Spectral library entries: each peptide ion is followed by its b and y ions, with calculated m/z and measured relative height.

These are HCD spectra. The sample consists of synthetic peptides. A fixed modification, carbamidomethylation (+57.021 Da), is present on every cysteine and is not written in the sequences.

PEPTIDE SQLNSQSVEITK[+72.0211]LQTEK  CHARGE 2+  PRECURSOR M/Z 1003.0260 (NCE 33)
1676.870;85 <y14+>|1562.827;143 <y13+>|1475.795;37 <y12+>|
1347.737;337 <y11+>|1260.705;205 <y10+>|1161.636;406 <y9+>|
1032.594;274 <y8+>|919.509;471 <y7+>|818.462;176 <y6+>|
618.346;360 <y5+>|530.257;71 <b5+>|505.262;262 <y4+>|
443.225;93 <b4+>|377.203;212 <y3+>|329.182;264 <b3+>|
276.155;63 <y2+>|216.098;1000 <b2+>|147.113;112 <y1+>

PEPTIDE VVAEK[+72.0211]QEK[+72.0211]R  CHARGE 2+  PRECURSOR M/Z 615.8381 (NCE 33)
1131.600;66 <y8+>|1032.532;1000 <y7+>|961.495;289 <y6+>|
832.452;324 <y5+>|632.336;252 <y4+>|566.304;27 <y8++>|
516.770;27 <y7++>|504.278;118 <y3+>|481.251;20 <y6++>|
416.730;74 <y5++>|375.235;137 <y2+>|270.181;71 <b3+>|
199.144;327 <b2+>|175.119;236 <y1+>

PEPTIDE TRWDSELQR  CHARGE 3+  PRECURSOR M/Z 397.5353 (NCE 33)
775.337;212 <b6+>|646.294;217 <b5+>|632.336;127 <y5+>|
559.262;681 <b4+>|545.304;214 <y4+>|444.235;60 <b3+>|
416.262;863 <y3+>|323.651;29 <b5++>|303.178;691 <y2+>|
280.135;33 <b4++>|258.156;239 <b2+>|208.634;25 <y3++>|
175.119;1000 <y1+>

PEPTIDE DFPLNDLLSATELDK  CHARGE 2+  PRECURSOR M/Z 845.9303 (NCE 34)
1428.758;176 <y13+>|1331.705;257 <y12+>|1218.621;1000 <y11+>|
1104.578;390 <y10+>|989.551;381 <y9+>|876.467;725 <y8+>|
815.393;51 <b7+>|763.383;950 <y7+>|714.883;252 <y13++>|
676.351;293 <y6+>|605.314;228 <y5+>|587.282;69 <b5+>|
504.266;143 <y4+>|375.224;273 <y3+>|360.155;229 <b3+>|
263.103;213 <b2+>|262.140;364 <y2+>|147.113;194 <y1+>